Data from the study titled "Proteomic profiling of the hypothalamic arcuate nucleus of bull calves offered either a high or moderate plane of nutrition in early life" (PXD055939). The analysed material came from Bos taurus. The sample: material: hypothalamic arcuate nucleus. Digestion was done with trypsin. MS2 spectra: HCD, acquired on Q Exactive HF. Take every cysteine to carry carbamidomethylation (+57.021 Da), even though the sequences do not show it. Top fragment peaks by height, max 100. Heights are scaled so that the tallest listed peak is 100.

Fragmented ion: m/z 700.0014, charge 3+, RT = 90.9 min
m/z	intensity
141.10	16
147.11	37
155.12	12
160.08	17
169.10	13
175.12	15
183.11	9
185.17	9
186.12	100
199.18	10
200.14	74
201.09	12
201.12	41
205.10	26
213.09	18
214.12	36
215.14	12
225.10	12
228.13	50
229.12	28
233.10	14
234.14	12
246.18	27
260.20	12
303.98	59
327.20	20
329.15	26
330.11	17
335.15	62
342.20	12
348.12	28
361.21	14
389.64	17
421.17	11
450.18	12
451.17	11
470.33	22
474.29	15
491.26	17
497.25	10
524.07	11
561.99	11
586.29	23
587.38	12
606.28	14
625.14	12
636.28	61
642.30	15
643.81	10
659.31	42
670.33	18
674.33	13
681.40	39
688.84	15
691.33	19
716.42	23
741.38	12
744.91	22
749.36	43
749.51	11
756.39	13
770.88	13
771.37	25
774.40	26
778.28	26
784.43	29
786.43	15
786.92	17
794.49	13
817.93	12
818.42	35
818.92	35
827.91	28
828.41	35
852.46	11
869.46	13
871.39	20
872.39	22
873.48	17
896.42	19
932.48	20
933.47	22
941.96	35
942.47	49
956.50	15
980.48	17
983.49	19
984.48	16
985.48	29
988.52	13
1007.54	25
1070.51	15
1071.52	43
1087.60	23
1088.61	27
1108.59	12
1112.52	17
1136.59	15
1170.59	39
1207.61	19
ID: DMM[Oxidation]QQQLAEYQELLDVK
Match probability: 55%
Other contenders: DM[Oxidation]MQQQLAEYQELLDVK, 35%
The fragments leave the site open.
Species: Bos taurus
Precursor neutral mass: 2096.982 Da
Ions assigned, taking the likeliest candidate:
  147.11 y1
  246.18 y2
  330.11 b3-CH4SO
  361.21 y3
  474.29 y4
  587.38 y5
  716.42 y6
  778.28 b6
  1007.54 y8
  1136.59 y9
  1207.61 y10